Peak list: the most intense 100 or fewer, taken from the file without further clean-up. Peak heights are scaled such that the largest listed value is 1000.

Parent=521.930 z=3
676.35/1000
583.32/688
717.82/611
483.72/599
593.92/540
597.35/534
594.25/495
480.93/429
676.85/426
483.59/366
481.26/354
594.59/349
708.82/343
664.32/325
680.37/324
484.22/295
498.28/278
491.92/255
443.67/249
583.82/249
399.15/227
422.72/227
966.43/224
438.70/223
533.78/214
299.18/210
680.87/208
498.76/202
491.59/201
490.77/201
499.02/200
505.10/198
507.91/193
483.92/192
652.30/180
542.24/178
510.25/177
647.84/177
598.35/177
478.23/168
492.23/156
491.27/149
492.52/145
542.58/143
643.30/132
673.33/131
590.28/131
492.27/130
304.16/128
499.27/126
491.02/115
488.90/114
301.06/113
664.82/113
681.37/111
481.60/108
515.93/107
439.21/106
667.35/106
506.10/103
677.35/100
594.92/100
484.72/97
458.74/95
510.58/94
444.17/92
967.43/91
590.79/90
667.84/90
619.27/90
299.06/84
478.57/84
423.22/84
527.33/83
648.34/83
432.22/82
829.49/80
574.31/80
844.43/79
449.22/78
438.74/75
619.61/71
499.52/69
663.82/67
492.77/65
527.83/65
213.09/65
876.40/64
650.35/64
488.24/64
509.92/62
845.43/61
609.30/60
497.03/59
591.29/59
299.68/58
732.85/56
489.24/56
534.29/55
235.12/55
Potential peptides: {"DPGEVRPDITHQSL": "99%"}
Modified residues: none | Matched intensity: 29% | Cleavages seen: 7 of 13 | Neutral mass: 1562.768 Da
Fragment annotation:
b2	213.09
b4	399.15
y13+++	483.59
y13+++ M+1	483.92
precursor-H2O+++	515.93
y9++	533.78
y9++ M+1	534.29
y10-H2O++	574.31
y10++	583.32
y10++ M+1	583.82
b11++	609.30
y11++	647.84
y11++ M+1	648.34
b12-H2O++	664.32
b12-H2O++ M+1	664.82
y12-H2O++	667.35
y12-H2O++ M+1	667.84
b12++	673.33
y12++	676.35
y12++ M+1	676.85
y12++ M+2	677.35
y6-H2O	680.37
y6-H2O M+1	681.37

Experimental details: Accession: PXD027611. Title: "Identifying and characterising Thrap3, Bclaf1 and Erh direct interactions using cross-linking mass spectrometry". The sample was prepared from Mus musculus. Recorded for this sample: strain: mouse embryonic stem cells; material: nuclear extract; treatment: DSSO cross-linking; extract: anti-ARID1A immunoprecipitation, high-pH reversed-phase fractionated. The peptides result from digestion with trypsin. Data were collected with CID fragmentation on Orbitrap Fusion Lumos.